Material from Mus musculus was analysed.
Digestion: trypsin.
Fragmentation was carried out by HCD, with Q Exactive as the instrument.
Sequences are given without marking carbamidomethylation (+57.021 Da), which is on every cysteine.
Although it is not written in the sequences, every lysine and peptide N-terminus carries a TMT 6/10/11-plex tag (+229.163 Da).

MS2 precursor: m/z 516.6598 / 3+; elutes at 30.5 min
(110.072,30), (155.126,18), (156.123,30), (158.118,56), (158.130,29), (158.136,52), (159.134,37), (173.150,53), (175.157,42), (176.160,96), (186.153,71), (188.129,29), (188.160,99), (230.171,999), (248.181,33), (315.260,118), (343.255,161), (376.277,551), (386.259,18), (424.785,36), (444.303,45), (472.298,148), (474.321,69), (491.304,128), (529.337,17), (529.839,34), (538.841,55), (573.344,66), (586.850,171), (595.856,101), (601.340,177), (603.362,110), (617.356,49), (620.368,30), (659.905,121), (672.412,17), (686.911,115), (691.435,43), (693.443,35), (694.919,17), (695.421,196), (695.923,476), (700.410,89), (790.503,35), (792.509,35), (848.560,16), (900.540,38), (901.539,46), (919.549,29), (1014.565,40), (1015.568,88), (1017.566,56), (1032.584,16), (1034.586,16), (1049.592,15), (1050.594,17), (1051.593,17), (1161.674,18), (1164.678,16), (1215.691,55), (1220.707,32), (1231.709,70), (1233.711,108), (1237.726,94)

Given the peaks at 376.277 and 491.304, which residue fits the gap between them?
Observed 115.027, residue mass 115.027, matched to aspartate (D).

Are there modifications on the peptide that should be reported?
No modifications to list.

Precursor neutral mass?
Applying (m/z − 1.00728) × 3 yields 1546.958 Da.

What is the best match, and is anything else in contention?
- LEEVKDK (secure)

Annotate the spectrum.
376.28 → y1
491.30 → y2
848.56 → y3
424.79 → y3++
474.32 → y4++
538.84 → y5++
603.36 → y6++
343.26 → b1
472.30 → b2
601.34 → b3
700.41 → b4
529.34 → b5++
586.85 → b6++
529.84 → y5-H2O++
315.26 → a1
444.30 → a2
573.34 → a3
672.41 → a4
230.17 → cleaved tag

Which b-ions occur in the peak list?
b1, b2, b3, b4, b5 and b6.

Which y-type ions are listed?
y1, y2, y3, y4, y5 and y6.